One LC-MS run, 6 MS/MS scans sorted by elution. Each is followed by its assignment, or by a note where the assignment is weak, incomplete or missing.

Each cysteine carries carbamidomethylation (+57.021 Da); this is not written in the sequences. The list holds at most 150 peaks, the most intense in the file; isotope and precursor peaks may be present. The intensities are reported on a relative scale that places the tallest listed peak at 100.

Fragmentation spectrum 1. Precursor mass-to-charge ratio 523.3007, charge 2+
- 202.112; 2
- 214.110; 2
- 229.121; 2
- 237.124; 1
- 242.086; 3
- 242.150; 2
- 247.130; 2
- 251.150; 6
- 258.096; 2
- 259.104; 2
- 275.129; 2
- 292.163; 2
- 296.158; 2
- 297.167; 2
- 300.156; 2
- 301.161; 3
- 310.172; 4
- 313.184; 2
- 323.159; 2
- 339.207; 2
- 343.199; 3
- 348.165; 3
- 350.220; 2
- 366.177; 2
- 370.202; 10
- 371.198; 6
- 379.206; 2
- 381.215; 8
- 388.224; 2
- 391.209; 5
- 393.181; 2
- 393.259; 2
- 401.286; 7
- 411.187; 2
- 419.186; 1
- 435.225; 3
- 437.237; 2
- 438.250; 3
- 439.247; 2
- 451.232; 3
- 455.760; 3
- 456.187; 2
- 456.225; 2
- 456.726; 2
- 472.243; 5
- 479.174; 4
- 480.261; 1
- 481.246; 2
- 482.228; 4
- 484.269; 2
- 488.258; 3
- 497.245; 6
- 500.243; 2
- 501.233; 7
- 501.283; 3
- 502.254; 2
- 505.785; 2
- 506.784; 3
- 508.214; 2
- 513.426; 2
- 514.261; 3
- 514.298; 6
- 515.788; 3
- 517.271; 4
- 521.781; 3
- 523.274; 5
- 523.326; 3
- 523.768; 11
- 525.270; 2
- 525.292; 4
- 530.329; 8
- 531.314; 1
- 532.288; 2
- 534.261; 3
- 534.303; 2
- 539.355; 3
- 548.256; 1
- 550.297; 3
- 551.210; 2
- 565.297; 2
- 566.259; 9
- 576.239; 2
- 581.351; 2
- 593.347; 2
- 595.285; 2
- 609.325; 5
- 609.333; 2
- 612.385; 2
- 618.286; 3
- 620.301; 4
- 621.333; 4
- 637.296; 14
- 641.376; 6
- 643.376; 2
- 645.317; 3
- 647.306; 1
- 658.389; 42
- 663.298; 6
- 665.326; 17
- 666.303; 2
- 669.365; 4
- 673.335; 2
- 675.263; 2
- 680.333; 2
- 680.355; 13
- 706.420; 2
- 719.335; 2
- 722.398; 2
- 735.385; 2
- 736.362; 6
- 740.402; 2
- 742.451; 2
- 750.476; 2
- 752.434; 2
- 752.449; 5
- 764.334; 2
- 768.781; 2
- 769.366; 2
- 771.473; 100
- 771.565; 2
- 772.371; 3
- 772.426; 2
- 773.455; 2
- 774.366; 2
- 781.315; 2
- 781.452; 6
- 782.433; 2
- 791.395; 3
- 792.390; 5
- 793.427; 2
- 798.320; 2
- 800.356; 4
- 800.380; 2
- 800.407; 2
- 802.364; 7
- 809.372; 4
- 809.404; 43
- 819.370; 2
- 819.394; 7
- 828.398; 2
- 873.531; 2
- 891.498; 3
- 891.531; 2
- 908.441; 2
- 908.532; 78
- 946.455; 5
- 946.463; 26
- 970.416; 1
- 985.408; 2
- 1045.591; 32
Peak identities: 247.130 (a2+); 275.129 (b2+); 323.159 (b5++); 370.202 (b3-H2O+); 379.206 (internal HIQ); 401.286 (y3+); 514.298 (precursor-H2O++); 530.329 (y4+); 645.317 (b5+); 658.389 (y5+); 771.473 (y6+); 891.498 (y7-NH3+); 908.532 (y7+); 1045.591 (precursor+)
Top hit: HHIQEILR - 0.60; or something else - 0.40
Probable second peptide in the scan: VHEALDAYK [z=2] - 366.177 (b3+); 381.215 (y3+); 550.297 (b5+); 609.325 (y5+); 665.326 (b6+); 736.362 (b7+); 809.404 (y7+); 946.463 (y8+)

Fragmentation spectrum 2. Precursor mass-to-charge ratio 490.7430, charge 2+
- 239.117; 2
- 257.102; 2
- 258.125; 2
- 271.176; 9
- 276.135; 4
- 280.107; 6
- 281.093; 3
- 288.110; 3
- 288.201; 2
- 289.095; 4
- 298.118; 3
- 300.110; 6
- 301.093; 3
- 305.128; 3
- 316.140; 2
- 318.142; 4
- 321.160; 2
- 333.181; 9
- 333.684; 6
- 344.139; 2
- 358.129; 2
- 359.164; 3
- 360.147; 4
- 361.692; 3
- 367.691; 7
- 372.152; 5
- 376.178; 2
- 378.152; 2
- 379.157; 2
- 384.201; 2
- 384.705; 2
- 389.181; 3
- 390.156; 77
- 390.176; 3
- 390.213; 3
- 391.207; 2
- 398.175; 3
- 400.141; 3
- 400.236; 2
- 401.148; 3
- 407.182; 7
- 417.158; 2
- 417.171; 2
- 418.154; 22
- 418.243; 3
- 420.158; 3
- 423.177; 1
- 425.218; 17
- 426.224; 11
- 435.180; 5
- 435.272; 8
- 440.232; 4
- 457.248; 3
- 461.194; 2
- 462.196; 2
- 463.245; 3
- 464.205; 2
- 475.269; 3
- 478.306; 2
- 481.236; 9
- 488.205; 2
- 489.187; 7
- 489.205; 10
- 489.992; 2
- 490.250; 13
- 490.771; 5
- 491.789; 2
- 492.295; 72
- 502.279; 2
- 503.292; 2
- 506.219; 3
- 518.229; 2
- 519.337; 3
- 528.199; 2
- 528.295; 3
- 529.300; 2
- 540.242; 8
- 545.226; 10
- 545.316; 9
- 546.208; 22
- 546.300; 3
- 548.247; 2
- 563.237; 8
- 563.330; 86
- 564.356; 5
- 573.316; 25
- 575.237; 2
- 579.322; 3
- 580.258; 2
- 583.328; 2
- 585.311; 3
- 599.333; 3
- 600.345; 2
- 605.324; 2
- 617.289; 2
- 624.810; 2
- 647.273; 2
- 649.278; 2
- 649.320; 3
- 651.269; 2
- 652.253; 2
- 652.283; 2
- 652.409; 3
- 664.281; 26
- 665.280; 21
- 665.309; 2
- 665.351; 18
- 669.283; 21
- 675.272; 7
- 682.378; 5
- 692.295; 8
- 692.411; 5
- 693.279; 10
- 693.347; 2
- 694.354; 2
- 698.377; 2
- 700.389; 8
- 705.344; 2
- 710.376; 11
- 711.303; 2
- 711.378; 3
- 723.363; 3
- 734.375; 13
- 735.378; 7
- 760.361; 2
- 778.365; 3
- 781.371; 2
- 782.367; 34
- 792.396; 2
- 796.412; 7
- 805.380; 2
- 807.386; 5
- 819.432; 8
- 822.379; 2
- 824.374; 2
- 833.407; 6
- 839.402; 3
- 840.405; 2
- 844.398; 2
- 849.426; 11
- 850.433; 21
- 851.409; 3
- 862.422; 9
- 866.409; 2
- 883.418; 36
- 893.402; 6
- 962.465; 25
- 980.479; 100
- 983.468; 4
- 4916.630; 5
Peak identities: 271.176 (y2-NH3+); 288.201 (y2+); 390.156 (a4+); 400.141 (b4-H2O+); 418.154 (b4+); 418.243 (y3-NH3+); 435.272 (y3+); 528.199 (b5-H2O+); 545.316 (y4-H2O+); 546.208 (b5+); 546.300 (y4-NH3+); 563.330 (y4+); 665.280 (a6+); 675.272 (b6-H2O+); 693.279 (b6+)
Top hit: DTSNQFIR - 0.40; or something else - 0.60

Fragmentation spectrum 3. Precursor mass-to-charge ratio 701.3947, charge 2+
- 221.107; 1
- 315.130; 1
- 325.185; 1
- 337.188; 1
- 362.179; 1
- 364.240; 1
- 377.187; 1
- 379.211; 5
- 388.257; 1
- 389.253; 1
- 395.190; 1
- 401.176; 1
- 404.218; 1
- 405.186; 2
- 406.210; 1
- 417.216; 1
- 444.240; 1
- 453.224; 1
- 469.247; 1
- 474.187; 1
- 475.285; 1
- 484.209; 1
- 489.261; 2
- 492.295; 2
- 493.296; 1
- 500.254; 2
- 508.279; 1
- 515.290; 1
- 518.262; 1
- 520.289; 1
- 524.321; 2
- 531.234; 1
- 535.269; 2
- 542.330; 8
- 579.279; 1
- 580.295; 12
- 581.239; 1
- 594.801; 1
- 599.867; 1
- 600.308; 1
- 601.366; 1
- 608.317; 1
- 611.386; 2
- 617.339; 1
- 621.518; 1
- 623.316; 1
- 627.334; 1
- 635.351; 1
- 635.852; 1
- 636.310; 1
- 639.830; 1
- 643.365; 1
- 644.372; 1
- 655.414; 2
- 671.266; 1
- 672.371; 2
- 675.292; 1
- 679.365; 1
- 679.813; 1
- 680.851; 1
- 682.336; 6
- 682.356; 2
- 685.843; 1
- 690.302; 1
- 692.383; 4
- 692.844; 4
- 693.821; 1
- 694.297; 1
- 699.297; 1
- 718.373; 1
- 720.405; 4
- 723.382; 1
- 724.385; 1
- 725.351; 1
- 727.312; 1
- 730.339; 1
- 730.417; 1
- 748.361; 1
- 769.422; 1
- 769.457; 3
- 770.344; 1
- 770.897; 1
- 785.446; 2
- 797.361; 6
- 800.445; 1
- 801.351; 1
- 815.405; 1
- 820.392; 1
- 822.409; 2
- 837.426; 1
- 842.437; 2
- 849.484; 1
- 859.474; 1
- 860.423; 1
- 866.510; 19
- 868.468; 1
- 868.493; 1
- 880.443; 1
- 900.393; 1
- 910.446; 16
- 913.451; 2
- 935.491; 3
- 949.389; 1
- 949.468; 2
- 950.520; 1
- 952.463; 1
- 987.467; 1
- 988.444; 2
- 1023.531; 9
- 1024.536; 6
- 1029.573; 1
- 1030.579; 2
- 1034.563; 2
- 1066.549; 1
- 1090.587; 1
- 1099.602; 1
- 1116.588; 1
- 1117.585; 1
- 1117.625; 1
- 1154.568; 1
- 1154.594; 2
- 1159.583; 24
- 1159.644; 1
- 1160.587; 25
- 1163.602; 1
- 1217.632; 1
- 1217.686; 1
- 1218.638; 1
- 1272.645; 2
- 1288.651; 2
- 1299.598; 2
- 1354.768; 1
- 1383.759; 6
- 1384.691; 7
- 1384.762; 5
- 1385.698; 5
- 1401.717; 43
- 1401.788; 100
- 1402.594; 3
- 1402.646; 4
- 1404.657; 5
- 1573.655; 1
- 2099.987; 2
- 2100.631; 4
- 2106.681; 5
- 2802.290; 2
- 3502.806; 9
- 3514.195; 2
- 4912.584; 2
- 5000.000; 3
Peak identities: 388.257 (y3+); 515.290 (y9++); 518.262 (b5-H2O+); 542.330 (y5+); 655.414 (y6+); 692.383 (precursor-H2O++); 730.339 (b7-NH3+); 769.457 (y7+); 842.437 (b8-H2O+); 849.484 (y8-NH3+); 866.510 (y8+); 1029.573 (y9+)
Top hit: IATSYPNLPGQLK - 0.90
Mass error: +6.0 ppm | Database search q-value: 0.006 | Residues whose order the peaks leave open: I1-S4, P9-G10, Q11-K13

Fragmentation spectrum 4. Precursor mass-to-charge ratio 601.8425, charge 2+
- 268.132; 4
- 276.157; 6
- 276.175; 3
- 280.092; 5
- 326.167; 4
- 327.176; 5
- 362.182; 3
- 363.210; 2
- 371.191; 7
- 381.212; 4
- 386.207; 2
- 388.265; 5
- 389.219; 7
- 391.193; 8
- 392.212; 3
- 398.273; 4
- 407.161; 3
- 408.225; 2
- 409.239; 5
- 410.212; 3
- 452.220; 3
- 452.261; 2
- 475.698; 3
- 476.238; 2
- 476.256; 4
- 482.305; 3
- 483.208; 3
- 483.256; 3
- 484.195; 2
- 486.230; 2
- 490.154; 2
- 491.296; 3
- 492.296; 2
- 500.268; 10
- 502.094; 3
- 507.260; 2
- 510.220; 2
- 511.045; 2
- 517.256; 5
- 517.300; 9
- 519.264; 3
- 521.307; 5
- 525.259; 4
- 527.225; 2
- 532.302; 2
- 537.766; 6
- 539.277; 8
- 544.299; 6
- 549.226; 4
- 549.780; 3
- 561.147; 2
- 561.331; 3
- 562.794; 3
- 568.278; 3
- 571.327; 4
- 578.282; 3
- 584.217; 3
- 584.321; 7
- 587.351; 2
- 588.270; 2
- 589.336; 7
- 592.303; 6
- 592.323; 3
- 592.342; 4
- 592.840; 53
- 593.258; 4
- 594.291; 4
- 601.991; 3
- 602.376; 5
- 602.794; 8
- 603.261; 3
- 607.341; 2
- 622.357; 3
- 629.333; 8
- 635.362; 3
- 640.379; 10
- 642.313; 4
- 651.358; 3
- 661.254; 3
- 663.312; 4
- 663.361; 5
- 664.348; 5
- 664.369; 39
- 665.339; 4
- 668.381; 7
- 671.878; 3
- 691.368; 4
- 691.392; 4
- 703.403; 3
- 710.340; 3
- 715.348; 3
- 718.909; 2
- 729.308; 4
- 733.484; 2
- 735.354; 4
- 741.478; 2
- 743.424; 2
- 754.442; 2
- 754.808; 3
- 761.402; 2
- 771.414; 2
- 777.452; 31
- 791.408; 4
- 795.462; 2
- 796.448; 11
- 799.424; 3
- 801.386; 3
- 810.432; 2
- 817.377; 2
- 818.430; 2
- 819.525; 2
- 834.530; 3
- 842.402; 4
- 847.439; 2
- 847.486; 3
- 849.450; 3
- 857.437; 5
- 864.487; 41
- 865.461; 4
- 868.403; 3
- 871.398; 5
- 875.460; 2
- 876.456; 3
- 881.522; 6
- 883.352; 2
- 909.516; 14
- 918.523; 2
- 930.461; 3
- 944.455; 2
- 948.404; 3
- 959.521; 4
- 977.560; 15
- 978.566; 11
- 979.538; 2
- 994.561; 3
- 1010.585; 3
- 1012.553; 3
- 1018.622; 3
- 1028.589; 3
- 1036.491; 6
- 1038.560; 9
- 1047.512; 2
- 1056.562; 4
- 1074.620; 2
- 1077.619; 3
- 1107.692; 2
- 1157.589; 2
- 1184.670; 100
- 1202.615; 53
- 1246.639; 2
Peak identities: 276.157 (y2+); 371.191 (internal QLE); 389.219 (internal LFQ); 408.225 (b4-H2O+); 476.256 (internal SLFQ); 500.268 (y4-NH3+); 517.300 (y4+); 521.307 (b5-H2O+); 592.840 (precursor-H2O++); 664.369 (y5+); 668.381 (b6-H2O+); 777.452 (y6+); 796.448 (b7-H2O+); 864.487 (y7+); 909.516 (b8-H2O+); 977.560 (y8+); 978.566 (y8+ M+1); 1038.560 (b9-H2O+); 1074.620 (y9+)
Top hit: QPISLFQLEK - 0.99
Mass error: -0.2 ppm | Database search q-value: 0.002 | Residues whose order the peaks leave open: Q7-L8, E9-K10

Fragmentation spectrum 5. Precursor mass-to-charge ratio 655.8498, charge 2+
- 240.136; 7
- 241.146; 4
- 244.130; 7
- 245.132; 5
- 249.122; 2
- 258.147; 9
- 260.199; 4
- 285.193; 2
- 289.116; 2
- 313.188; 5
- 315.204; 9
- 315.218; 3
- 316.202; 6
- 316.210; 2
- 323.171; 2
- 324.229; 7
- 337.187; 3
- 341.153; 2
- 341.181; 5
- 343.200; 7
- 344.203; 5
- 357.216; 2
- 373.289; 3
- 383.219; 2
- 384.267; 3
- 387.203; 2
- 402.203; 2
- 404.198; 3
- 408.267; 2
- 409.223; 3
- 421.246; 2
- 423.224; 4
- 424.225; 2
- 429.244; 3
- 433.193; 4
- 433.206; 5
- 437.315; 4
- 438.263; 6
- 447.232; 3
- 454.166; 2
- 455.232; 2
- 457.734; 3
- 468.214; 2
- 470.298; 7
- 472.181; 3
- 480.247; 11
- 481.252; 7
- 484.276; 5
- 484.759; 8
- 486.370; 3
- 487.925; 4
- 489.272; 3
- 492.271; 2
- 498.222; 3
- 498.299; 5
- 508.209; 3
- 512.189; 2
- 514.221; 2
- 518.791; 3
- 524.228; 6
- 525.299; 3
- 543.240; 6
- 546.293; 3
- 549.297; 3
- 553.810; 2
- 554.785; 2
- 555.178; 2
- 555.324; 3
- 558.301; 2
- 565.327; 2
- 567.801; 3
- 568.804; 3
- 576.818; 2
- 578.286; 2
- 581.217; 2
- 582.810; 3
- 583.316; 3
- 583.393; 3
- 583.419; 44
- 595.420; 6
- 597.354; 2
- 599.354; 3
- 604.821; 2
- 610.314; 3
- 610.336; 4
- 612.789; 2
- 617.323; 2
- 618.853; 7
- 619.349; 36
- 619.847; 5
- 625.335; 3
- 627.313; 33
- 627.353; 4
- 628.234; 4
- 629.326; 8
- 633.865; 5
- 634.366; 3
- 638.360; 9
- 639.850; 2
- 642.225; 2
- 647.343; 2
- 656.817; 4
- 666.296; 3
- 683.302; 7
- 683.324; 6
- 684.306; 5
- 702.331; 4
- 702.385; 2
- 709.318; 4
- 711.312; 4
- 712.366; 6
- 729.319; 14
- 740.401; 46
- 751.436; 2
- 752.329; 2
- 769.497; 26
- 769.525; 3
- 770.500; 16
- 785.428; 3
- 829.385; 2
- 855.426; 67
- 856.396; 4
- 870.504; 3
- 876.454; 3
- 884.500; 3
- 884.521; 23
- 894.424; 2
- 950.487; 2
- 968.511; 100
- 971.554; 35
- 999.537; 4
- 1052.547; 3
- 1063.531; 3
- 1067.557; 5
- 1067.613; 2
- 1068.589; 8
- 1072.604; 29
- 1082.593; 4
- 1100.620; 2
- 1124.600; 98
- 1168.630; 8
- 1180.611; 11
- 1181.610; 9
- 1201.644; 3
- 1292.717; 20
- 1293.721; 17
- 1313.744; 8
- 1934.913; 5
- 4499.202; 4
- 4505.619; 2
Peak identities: 244.130 (b3+); 258.147 (y2-H2O+); 315.204 (a4+); 316.210 (a4+ M+1); 343.200 (b4+); 423.224 (y3+); 480.247 (y4+); 484.759 (y8++); 489.272 (internal LDIF); 627.313 (y5+); 647.343 (precursor-NH3++); 740.401 (y6+); 855.426 (y7+); 968.511 (y8+); 1124.600 (y10+)
Top hit: SVGVLDIFGFEK - 0.90
Mass error: -5.2 ppm | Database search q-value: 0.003 | Residues whose order the peaks leave open: S1-V2, F10-K12

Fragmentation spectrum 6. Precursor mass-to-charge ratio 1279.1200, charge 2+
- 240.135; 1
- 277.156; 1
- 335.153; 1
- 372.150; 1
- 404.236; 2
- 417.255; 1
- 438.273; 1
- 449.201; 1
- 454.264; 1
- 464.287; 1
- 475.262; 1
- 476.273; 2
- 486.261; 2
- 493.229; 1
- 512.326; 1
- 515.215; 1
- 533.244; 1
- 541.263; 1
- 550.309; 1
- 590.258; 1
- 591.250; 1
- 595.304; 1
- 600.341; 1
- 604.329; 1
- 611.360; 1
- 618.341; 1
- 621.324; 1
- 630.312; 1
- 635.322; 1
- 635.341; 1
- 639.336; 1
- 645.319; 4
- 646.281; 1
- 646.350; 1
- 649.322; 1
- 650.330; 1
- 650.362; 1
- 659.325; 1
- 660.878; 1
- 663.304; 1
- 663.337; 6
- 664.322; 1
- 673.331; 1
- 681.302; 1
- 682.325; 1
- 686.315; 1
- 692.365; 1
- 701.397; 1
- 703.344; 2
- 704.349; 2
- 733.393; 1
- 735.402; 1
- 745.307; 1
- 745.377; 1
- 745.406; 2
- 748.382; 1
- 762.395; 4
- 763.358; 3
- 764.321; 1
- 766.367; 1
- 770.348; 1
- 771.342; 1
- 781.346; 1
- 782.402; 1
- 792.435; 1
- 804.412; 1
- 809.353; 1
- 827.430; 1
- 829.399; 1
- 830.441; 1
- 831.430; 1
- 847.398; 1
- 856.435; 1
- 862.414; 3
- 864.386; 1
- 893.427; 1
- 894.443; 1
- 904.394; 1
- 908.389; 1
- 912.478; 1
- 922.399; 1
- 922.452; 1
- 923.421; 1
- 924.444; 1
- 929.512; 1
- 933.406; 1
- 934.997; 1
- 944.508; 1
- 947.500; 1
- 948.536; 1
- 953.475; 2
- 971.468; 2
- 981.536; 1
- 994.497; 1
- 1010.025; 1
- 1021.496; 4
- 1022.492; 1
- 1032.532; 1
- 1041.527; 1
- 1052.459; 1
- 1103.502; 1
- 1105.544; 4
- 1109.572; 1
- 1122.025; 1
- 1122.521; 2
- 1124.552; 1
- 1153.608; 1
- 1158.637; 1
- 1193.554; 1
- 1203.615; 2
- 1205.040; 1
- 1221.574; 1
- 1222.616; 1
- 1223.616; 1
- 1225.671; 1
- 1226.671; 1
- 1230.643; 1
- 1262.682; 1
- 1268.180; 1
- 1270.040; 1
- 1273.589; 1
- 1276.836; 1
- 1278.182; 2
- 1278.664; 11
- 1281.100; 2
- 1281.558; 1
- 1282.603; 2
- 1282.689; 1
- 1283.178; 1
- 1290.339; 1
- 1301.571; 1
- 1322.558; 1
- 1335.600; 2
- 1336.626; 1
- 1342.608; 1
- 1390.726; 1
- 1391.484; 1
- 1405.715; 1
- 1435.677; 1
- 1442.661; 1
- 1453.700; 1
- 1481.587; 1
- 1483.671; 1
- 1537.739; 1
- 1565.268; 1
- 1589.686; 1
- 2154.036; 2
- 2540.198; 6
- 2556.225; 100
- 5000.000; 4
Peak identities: 404.236 (y3+); 449.201 (b4+); 475.262 (y4+); 635.341 (a6+); 645.319 (b6-H2O+); 663.337 (b6+); 762.395 (b7+); 763.358 (y6+); 862.414 (y7+); 1021.496 (b9+); 1022.492 (b9+ M+1); 1103.502 (y19-NH3++); 1193.554 (y20++); 1203.615 (b11-H2O+); 1221.574 (y10+); 1335.600 (y11+); 2556.225 (precursor+)
Top hit: LGYDTIVCVTVNDPFVCQAWAK at M+1 - 0.90
Residues whose order the peaks leave open: L1-G2, Y3-D4, T5-I6, C8-V9, T10-V11, D13-F15, C17-Q18, W20-K22

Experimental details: organism=Adineta vaga. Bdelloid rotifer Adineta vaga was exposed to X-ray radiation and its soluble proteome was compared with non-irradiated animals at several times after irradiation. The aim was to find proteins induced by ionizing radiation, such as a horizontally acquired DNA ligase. Conditions of this sample: material: whole animal soluble protein extract. Digestion: trypsin. Instrument: timsTOF Pro.